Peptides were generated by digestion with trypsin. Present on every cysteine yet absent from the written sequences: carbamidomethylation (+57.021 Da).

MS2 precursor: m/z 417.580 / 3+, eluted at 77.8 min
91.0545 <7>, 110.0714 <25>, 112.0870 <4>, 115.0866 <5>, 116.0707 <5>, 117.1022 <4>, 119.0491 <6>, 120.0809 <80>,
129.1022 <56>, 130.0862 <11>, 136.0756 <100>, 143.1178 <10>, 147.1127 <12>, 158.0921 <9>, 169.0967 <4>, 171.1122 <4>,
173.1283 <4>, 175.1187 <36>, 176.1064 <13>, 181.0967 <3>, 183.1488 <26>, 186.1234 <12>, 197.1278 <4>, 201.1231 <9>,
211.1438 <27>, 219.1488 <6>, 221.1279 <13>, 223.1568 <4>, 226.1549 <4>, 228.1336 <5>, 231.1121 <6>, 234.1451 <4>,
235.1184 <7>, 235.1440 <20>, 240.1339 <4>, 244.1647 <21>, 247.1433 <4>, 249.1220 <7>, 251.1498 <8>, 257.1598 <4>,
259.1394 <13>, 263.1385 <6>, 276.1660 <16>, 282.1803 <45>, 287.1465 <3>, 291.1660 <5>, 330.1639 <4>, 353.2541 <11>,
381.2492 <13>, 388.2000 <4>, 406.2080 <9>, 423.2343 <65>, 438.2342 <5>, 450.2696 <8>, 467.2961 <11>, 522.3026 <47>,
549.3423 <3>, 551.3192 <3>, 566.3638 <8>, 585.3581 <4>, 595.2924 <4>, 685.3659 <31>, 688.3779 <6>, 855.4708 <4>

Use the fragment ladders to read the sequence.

The precursor at m/z 417.580, charge 3+, has a neutral mass of 1249.718 Da.

y series, read from the C-terminus, starting from water plus a proton (19.018):
y1 175.1187: +156.1009 = R
y2 276.1660: +101.0473 = T
y3 423.2343: +147.0683 = F
y4 522.3026: +99.0683 = V
y5 685.3659: +163.0633 = Y
y7 855.4708: +170.1049 = a gap, perhaps A + V, or G + L/I
End of the y ladder to MH+: 395.25 = a stretch that the mass alone does not identify

Here is the b series, read from the N-terminus and starting from a proton (1.007):
b2 186.1234: +185.1161 = a gap, perhaps G + K
b ion 467.2961: +281.1727 = a stretch that the mass alone does not identify
b ion 566.3638: +99.0677 = V

From b 186.1234, y 855.4708 and the neutral mass: 210.14 = a gap, perhaps L/I + P
From b 467.2961, y 855.4708 and the neutral mass: 71.03 = A

Sequence with mass gaps: (185.1161 Da)(210.14 Da)AVYVFTR.

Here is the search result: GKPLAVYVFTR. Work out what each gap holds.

GK weighs 185.116, for the gap of 185.1161.
PL weighs 210.137, for the gap of 210.14.
Whole peptide: calculated 1249.718 Da, measured 1249.718.

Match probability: 98%
Labelled peaks:
y1 +R: 175.1187
y2 +T: 276.1660
y3 +F: 423.2343
y4 +V: 522.3026
y5 +Y: 685.3659
y7 +AV: 855.4708
b2 +GK: 186.1234
b5 +PLA: 467.2961
b6 +V: 566.3638
y1-NH3: 158.0921
y2-NH3: 259.1394
y3-NH3: 406.2080
b2-NH3: 169.0967
b5-NH3: 450.2696
b6-NH3: 549.3423
internal AV-CO: 143.1178
internal AV: 171.1122
internal PL-CO: 183.1488
internal PL: 211.1438
internal VF-CO: 219.1488
internal FT-CO: 221.1279
internal KP: 226.1549
internal FT-H2O: 231.1121
internal VY-CO: 235.1440
internal VF: 247.1433
internal FT: 249.1220
internal VY: 263.1385
internal PLA: 282.1803
internal PLAV: 381.2492
imm. R-NH3: 112.0870
imm. F: 120.0809
imm. Y: 136.0756